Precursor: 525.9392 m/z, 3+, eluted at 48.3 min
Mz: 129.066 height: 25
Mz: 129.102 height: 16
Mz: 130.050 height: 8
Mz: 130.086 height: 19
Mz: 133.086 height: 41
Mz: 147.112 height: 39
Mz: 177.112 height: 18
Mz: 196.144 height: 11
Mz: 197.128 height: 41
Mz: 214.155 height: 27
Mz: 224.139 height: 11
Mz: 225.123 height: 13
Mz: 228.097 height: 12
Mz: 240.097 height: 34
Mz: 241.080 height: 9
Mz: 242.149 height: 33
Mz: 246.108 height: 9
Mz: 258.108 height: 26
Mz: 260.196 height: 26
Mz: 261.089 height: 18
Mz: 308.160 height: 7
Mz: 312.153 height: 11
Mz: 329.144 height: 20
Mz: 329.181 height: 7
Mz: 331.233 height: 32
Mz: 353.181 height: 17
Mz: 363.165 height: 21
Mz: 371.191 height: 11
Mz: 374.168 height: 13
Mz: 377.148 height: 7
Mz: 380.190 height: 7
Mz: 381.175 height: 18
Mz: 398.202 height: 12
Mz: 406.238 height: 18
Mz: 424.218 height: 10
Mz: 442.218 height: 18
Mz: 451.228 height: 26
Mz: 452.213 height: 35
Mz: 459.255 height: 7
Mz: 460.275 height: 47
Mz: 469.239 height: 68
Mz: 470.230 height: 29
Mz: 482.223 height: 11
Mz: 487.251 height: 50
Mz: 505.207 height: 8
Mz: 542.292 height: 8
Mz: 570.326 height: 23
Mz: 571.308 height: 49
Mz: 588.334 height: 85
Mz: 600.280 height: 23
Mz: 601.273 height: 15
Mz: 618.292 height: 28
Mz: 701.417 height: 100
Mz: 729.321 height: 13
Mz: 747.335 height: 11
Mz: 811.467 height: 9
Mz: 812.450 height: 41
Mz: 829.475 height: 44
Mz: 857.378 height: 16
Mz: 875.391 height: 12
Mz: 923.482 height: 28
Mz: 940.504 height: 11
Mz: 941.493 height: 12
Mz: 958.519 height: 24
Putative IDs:
- QISSAMEQLQEALK | 99%
PTMs: none; Formula: C66H114N18O24S; Calculated monoisotopic mass: 1574.7974 Da; Cleavages seen: 11 of 13; Protein's organism: Homo sapiens; Residues whose order the peaks leave open: Q1-I2, S4-A5
Peak identities:
129.102 y1-H2O
130.086 y1-NH3
147.112 y1
214.155 a2
224.139 b2-H2O
225.123 b2-NH3
228.097 internal-SSA-H2O
240.097 internal-EQ-H2O
242.149 b2
246.108 internal-SSA
258.108 internal-EQ
260.196 y2
261.089 internal-ME
312.153 b3-NH3
329.144 internal-QEA
329.181 b3
331.233 y3
353.181 internal-EQL-H2O
371.191 internal-EQL
377.148 internal-SSAM
398.202 b4-H2O
406.238 y7-H2O²⁺
459.255 a5
460.275 y4
469.239 b5-H2O
487.251 b5
570.326 y5-H2O
571.308 y5-NH3
588.334 y5
600.280 b6-H2O
618.292 b6
701.417 y6
729.321 b7-H2O
747.335 b7
811.467 y7-H2O
812.450 y7-NH3
829.475 y7
857.378 b8-H2O
875.391 b8
940.504 y8-H2O
941.493 y8-NH3
958.519 y8

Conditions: Taxon: Homo sapiens. Proteolysis was carried out with trypsin. The technique used to fragment the peptides was HCD.